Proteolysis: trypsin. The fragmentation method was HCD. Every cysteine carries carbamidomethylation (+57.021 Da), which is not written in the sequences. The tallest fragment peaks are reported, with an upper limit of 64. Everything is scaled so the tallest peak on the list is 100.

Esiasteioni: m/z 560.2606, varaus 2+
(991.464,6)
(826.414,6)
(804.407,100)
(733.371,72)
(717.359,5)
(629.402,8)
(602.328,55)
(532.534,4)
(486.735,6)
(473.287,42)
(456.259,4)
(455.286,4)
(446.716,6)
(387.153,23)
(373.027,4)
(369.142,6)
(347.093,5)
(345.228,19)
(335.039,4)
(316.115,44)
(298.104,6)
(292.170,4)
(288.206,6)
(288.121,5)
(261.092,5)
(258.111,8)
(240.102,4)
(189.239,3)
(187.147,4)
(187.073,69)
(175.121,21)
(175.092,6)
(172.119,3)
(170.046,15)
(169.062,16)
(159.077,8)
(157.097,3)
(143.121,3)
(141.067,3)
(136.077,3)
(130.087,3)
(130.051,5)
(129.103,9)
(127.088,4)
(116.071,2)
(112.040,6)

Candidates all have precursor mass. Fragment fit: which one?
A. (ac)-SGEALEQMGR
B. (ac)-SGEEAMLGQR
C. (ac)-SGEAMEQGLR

C - (ac)-SGEAMEQGLR. Matches among the b and y ions: 7 for A, 6 for B and 11 for C.

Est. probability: 99%
What each peak is:
ion	m/z
y7	804.407
y6	733.371
b2	187.073
y5	602.328
b3	316.115
y4	473.287
b4	387.153
y1	175.121
y3	345.228
b2-H2O	169.062
a2	159.077
int EQ	258.111
b4-H2O	369.142
y2	288.206
y9-H2O 2+	486.735
b3-H2O	298.104
int ME	261.092
b1	130.051
a3	288.121
int EQ-H2O	240.102
y4-NH3	456.259